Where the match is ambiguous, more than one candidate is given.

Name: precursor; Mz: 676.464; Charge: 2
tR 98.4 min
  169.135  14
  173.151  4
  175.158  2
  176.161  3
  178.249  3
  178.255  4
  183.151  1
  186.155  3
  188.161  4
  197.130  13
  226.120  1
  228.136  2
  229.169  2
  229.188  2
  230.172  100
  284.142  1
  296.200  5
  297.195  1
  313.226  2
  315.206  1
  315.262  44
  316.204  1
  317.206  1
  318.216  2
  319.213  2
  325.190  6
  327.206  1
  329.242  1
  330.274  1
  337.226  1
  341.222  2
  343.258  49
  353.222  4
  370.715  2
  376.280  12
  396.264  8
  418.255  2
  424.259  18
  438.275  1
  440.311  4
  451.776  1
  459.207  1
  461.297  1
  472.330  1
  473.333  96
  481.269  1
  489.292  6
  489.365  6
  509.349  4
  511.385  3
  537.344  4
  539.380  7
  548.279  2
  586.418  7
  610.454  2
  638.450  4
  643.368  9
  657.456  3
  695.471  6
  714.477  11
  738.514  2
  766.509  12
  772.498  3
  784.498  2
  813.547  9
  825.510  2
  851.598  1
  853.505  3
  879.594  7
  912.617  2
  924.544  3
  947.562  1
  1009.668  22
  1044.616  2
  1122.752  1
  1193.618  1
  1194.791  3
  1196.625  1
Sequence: [+229.1629]-IPVVGAIPK[+229.1629] 0.99
Mods: a TMT 6/10/11-plex tag on the N-terminus and a TMT 6/10/11-plex tag on K9
Calculated monoisotopic mass: 1350.9005 Da
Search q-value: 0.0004
Species: Desulfitobacterium hafniense
Residues the ladder does not order: none
Ion assignments: internal-PV-CO at 169.135, internal-PV at 197.130, internal-VGA at 228.136, intact tag at 230.172, internal-PVV at 296.200, a1 at 315.262, internal-VVGA at 327.206, internal-VGAI at 341.222, b1 at 343.258, internal-PVVG at 353.222, y1 at 376.280, internal-PVVGA at 424.259, b2 at 440.311, y2 at 473.333, a3 at 511.385, internal-PVVGAI at 537.344, b3 at 539.380, y3 at 586.418, a4 at 610.454, b4 at 638.450, y4 at 657.456, b5 at 695.471, y5 at 714.477, a6 at 738.514, b6 at 766.509, y6 at 813.547, a7 at 851.598, b7 at 879.594, y7 at 912.617, y8 at 1009.668

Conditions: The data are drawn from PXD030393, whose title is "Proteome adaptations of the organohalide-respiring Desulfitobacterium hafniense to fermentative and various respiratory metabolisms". Sample source (organism): Desulfitobacterium hafniense DCB-2. Experimental condition: strain: DCB-2; material: cells; extract: OFF-Gel peptide fraction; fraction: 12. Proteins were cut into peptides with trypsin. The instrument was Orbitrap Fusion Lumos, and the fragmentation method was HCD.